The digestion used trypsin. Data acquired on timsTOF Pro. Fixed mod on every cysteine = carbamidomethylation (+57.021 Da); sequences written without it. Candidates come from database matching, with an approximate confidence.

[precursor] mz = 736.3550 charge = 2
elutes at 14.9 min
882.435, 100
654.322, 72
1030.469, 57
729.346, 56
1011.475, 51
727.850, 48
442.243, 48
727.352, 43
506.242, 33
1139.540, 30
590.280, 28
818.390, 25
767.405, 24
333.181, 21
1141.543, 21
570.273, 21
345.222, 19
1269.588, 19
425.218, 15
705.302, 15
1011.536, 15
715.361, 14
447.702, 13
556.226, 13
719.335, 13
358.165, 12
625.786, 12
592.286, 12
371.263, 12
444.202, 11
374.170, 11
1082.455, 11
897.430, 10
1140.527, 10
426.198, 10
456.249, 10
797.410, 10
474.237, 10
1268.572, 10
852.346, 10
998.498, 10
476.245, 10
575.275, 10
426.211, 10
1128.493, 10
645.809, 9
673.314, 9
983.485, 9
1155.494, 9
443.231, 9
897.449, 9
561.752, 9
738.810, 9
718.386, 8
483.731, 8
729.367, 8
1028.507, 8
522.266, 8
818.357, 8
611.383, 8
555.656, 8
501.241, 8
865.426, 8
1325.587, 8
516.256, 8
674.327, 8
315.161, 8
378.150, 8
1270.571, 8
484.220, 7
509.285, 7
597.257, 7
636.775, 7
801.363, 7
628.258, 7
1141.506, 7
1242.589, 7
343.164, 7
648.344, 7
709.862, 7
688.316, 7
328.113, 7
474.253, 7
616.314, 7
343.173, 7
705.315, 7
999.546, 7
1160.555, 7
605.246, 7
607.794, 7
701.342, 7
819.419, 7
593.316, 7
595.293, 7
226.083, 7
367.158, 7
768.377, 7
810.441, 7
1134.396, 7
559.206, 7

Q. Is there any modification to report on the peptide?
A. No.

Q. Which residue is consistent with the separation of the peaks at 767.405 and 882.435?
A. Peak-to-peak difference 115.030; matches aspartate (D), residue mass 115.027.

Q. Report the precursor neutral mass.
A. Neutral mass: 1470.695 Da; formula: (m/z − 1.00728) × 2.

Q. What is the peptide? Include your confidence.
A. AVRDPDLDEQEGK
Match probability: 99%
Close rivals: none close

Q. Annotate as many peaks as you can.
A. 882.44: b8, 654.32: b6, 1030.47: y9, 1011.48: b9, 727.85: precursor-NH3^2, 442.24: b4, 727.35: precursor-H2O^2, 506.24: b9^2, 1139.54: b10, 590.28: y5, 818.39: y7, 767.41: b7, 333.18: y3, 570.27: b10^2, 425.22: b4-NH3, 705.30: y6, 358.17: internal LDE, 625.79: b11-H2O^2, 1268.57: b11, 983.49: a9, 443.23: y4-H2O, 561.75: b10-NH3^2, 522.27: b5-NH3, 1325.59: b12, 484.22: internal RDPD, 801.36: y7-NH3, 328.11: internal DPD

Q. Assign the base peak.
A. Ion b8 is the peak at m/z 882.435: the first 8 residues (AVRDPDLD), charge 1+.

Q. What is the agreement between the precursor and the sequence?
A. The m/z calculates to 736.3548, so the error is +0.3 ppm.

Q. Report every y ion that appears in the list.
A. y3, y5, y6, y7 and y9.

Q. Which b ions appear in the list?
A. b4, b6, b7, b8, b9, b10, b11 and b12.